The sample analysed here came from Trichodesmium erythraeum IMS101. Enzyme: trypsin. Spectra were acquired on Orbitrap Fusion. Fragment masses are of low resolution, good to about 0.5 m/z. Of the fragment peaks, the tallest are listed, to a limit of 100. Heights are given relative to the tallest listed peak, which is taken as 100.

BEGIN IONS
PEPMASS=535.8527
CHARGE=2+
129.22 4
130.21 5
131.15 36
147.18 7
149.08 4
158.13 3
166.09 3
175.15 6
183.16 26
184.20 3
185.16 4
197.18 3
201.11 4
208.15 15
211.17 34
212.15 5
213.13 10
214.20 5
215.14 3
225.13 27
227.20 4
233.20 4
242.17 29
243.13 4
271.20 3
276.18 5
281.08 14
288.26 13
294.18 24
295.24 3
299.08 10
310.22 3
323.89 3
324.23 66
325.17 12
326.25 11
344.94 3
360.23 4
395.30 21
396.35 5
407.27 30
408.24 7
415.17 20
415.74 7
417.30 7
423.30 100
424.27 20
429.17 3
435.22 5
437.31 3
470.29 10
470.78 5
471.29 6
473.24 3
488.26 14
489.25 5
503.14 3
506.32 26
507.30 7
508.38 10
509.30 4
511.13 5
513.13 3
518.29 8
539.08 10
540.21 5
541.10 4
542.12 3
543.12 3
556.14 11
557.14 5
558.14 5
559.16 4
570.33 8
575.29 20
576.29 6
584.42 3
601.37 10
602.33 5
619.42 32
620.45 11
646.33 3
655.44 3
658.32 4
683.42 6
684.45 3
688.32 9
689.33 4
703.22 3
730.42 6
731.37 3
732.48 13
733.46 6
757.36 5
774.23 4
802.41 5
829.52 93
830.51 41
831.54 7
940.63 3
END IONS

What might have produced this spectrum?
IQPIIVIFK [0.99]

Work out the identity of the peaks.
y1 = 147.18 | y2 = 294.18 | y3 = 407.27 | y4 = 506.32 | y5 = 619.42 | y6 = 732.48 | y7 = 829.52 | b2 = 242.17 | y2-H2O = 276.18 | y5-H2O = 601.37 | y8-NH3 = 940.63 | b2-NH3 = 225.13 | b4-NH3 = 435.22 | b6-H2O = 646.33 | y3+i = 408.24 | y4+i = 507.30 | y5+i = 620.45 | y6+i = 733.46 | y7+i = 830.51